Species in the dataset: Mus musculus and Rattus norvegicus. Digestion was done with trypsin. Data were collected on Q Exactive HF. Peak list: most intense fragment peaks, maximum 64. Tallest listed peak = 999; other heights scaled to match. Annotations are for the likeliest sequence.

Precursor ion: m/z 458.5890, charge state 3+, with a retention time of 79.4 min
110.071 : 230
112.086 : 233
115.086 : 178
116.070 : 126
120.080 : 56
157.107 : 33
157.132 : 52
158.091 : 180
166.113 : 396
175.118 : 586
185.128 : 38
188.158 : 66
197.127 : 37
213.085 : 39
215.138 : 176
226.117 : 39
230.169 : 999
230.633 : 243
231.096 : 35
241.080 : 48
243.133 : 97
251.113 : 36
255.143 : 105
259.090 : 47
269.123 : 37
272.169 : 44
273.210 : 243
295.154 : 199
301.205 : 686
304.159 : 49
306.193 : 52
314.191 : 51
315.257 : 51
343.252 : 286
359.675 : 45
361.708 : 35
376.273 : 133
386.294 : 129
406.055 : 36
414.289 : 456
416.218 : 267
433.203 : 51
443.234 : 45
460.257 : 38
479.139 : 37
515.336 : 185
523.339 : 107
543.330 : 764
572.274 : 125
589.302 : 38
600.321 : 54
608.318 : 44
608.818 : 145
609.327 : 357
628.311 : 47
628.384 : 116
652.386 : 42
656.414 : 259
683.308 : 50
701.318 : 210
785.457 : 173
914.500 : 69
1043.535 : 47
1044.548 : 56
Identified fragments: y1 (175.118); y2(2+) (166.113); y3 (460.257); y3(2+) (230.633); y4 (589.302); y4(2+) (295.154); y5(2+) (359.675); y6(2+) (416.218); b1 (301.205); b2 (414.289); b3 (543.330); b4 (656.414); b5 (785.457); b6 (914.500); b7 (1043.535); b8(2+) (600.321); y1-H2O (157.107); y1-NH3 (158.091); y2-NH3 (314.191); y3-NH3 (443.234); y4-NH3 (572.274); y5-NH3 (701.318); a1 (273.210); a2 (386.294); a3 (515.336); int(LQ[+0.9840]-CO) (215.138); int(EE-CO) (231.096); int(EE-H2O) (241.080); int(LQ[+0.9840]) (243.133); int(EE) (259.090); immonium R-NH3 (112.086); tag ion (230.169)
First choice: [+229.1629]-ALQ[+0.9840]LEEERR
Probability: 99%
Chemical formula: C55[13C]4H101N16[15N]O20
Backbone bonds with an ion: 8 of 8
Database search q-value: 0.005
Residues the ladder does not order: none